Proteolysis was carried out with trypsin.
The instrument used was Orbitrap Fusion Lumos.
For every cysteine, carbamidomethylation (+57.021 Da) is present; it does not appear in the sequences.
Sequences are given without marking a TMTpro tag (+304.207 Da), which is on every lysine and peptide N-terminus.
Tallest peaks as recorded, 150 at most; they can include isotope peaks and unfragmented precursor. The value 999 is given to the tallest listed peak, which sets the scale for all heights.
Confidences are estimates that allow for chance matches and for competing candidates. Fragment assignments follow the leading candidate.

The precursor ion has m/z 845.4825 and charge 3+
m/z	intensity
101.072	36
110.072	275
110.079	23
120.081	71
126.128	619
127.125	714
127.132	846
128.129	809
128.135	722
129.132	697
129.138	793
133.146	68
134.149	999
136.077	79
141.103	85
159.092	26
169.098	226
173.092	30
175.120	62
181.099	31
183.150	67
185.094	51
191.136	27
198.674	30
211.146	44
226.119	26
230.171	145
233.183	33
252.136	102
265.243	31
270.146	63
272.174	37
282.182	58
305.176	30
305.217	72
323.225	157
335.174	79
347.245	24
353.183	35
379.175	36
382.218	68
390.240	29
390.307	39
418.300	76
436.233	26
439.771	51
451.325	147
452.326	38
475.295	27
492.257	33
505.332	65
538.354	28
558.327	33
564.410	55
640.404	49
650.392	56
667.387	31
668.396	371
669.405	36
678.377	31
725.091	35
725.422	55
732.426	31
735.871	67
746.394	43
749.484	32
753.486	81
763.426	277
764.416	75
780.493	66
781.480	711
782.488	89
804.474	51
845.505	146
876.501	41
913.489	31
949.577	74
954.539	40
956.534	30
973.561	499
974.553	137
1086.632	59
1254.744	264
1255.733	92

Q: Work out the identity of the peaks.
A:
* 175.120 = y(1)
* 272.174 = y(2)
* 305.176 = y(5)++
* 763.426 = y(7)
* 382.218 = y(7)++
* 876.501 = y(8)
* 973.561 = y(9)
* 1086.632 = y(10)
* 1254.744 = y(12)
* 418.300 = b(1)
* 505.332 = b(2)
* 668.396 = b(3)
* 781.480 = b(4)
* 949.577 = b(6)
* 746.394 = y(7)-NH3
* 956.534 = y(9)-NH3
* 650.392 = b(3)-H2O
* 390.307 = a(1)
* 640.404 = a(3)
* 753.486 = a(4)
* 141.103 = int. PA-CO
* 169.098 = int. PA
* 173.092 = int. AT
* 183.150 = int. LP-CO
* 211.146 = int. LP
* 252.136 = int. PAT-H2O
* 270.146 = int. PAT
* 282.182 = int. LPA
* 379.175 = int. PGHS
* 492.257 = int. PGHSL
* 110.072 = imm H
* 136.077 = imm Y
* 305.217 = intact tag
* 126.128 = reporter
* 127.125 = reporter
* 127.132 = reporter
* 128.129 = reporter
* 128.135 = reporter
* 129.132 = reporter
* 129.138 = reporter
* 133.146 = reporter
* 134.149 = reporter
* 669.405 = b(3) isotope
* 782.488 = b(4) isotope

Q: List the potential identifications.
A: {"LSYLPATTEPALPIPGHSLPR": 0.99}

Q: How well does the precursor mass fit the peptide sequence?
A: The error is +1.1 ppm relative to the theoretical m/z of 845.4816.

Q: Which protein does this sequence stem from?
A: Sphingosine kinase 2 (Sphk2, Q9JIA7), residues 341 to 361.

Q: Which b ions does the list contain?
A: b1, b2, b3, b4 and b6.

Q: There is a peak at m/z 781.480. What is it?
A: m/z 781.480 is assigned as b(4), that is, the first 4 residues (LSYL), charge 1+.